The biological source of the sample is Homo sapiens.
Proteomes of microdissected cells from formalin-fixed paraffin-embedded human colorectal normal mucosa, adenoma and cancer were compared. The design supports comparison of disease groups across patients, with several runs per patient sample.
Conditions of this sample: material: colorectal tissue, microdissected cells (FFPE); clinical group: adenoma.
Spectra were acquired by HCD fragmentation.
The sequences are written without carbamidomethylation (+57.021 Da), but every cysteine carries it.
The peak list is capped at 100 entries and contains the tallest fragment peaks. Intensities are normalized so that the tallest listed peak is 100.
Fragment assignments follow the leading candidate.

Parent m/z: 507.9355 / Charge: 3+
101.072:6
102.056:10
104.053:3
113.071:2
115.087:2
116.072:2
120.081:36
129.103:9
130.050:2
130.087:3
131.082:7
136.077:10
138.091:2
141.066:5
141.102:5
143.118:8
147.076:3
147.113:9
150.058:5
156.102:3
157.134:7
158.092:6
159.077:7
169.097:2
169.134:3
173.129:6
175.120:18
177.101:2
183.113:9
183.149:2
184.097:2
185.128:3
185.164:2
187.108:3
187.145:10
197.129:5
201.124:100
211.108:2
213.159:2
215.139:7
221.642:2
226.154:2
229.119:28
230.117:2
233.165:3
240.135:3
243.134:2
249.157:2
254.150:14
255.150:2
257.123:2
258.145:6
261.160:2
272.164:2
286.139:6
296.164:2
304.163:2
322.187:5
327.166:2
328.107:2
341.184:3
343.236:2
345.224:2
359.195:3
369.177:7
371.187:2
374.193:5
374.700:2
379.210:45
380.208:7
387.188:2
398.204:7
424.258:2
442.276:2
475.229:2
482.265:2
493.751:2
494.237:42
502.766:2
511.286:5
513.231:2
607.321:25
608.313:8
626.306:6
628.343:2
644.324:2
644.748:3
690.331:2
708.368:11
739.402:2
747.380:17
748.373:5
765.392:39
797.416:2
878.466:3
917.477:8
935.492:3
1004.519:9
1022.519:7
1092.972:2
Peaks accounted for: 120.081 = imm. F | 131.082 = int GT-CO | 141.066 = int GT-H2O | 158.092 = y1-NH3 | 159.077 = int GT | 175.120 = y1 | 187.145 = int TL-CO | 197.129 = int TL-H2O | 201.124 = a2 | 211.108 = b2-H2O | 215.139 = int TL | 229.119 = b2 | 258.145 = a3 | 286.139 = b3 | 304.163 = y5++ | 322.187 = y2 | 359.195 = a4 | 369.177 = b4-H2O | 374.193 = y7-H2O++ | 379.210 = y3 | 387.188 = b4 | 482.265 = b5-H2O | 494.237 = y4 | 502.766 = y10-H2O++ | 607.321 = y5 | 626.306 = b7-H2O | 644.324 = b7 | 708.368 = y6 | 739.402 = b8-H2O | 747.380 = y7-H2O | 748.373 = y7-NH3 | 765.392 = y7 | 878.466 = y8 | 917.477 = y9-H2O | 935.492 = y9 | 1004.519 = y10-H2O | 1022.519 = y10
Possible peptides:
1) DLGTLSGIGTLDGFR (very high)
Elemental formula: C66H108N18O23
Calculated mass: 1520.7835 Da
Intensity explained: 69%
Source protein: Fibrinogen alpha chain (FGA, P02671)
Organism: Homo sapiens
Residues the ladder does not order: D1-L2